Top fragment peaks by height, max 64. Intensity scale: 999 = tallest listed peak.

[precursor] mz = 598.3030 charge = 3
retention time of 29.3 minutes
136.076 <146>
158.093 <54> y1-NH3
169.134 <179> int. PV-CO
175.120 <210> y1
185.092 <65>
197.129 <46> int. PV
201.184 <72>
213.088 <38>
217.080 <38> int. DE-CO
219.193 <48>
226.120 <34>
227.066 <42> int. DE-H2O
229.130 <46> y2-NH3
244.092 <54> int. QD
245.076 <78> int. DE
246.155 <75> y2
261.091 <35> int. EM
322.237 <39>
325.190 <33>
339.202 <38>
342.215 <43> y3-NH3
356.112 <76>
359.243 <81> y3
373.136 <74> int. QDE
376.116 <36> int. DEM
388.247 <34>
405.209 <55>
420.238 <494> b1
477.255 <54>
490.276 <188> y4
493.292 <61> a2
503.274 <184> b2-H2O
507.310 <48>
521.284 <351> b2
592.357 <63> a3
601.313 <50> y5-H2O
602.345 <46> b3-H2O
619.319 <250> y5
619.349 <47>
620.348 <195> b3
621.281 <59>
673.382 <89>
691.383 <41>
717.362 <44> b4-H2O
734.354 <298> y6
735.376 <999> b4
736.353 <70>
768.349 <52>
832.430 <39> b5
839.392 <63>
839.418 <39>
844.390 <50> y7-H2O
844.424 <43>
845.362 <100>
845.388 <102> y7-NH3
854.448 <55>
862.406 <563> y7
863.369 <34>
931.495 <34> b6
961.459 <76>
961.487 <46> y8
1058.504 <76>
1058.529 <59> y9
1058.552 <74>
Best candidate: [iTRAQ8plex]-DTVDPVQDEMLAR 0.99
Molecular formula: C68[13C]7H125N20[15N]O27S; Monoisotopic mass: 1791.8980 Da; Matched intensity: 75%; Bonds covered: 12 of 12; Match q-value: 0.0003; From protein: DNA replication licensing factor MCM2 (MCM2, A0ABI7WTH1); Stretches of unproven order: none

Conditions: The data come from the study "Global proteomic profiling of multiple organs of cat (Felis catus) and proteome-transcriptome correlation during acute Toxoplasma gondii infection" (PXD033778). The specimen is from Felis catus. Conditions of this sample: time: 7 days post-infection. Protein digestion was performed with trypsin. MS used: TripleTOF 5600.